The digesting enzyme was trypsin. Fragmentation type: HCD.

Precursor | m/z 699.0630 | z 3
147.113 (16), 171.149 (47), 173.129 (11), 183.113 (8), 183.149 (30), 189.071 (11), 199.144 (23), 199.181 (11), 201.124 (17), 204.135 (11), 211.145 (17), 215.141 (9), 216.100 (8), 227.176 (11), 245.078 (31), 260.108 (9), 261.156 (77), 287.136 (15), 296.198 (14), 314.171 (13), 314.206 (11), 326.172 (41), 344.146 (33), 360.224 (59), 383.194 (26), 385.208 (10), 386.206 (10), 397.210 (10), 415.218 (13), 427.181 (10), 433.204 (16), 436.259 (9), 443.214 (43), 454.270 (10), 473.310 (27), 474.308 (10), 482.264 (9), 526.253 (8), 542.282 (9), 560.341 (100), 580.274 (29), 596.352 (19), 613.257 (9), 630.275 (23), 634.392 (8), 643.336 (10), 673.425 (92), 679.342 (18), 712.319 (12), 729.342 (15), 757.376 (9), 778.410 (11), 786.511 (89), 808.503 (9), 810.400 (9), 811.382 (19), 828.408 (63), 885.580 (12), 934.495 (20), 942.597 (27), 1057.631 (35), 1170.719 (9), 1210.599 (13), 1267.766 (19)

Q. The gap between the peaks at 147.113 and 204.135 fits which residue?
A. The peaks are 57.022 apart, matching glycine (G) with residue mass 57.021.

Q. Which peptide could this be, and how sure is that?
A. VVDEVTNAPLDGVLLSLVGGK (prob. 99%)

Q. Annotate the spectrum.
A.
y1	147.113
a2	171.149
internal VT-CO	173.129
internal VT-H2O	183.113
internal PL-CO	183.149
b2	199.144
internal LL-CO	199.181
internal VT	201.124
y2	204.135
internal PL	211.145
internal TN	216.100
internal LL	227.176
internal DE	245.078
y3	261.156
internal TNA	287.136
internal LLS-H2O	296.198
b3	314.171
internal LLS	314.206
internal PLD	326.172
internal VDE	344.146
y4	360.224
internal PLDG	383.194
internal LDGV	385.208
internal VTNA	386.206
internal APLD	397.210
a4	415.218
b4	443.214
y5	473.310
internal PLDGV	482.264
b5	542.282
y6	560.341
y13^2	634.392
b6	643.336
y7	673.425
b7	757.376
y8	786.511
b8-H2O	810.400
b8-NH3	811.382
b8	828.408
y9	885.580
y10	942.597
y11	1057.631
y12	1170.719
b12	1210.599
y13	1267.766

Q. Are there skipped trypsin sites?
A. Missed sites: 0.

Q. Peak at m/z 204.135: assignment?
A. The annotation at m/z 204.135 is y2, which stands for the last 2 residues (GK), charge 1+.

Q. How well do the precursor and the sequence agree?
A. The expected m/z is 699.0597, making the error +4.7 ppm.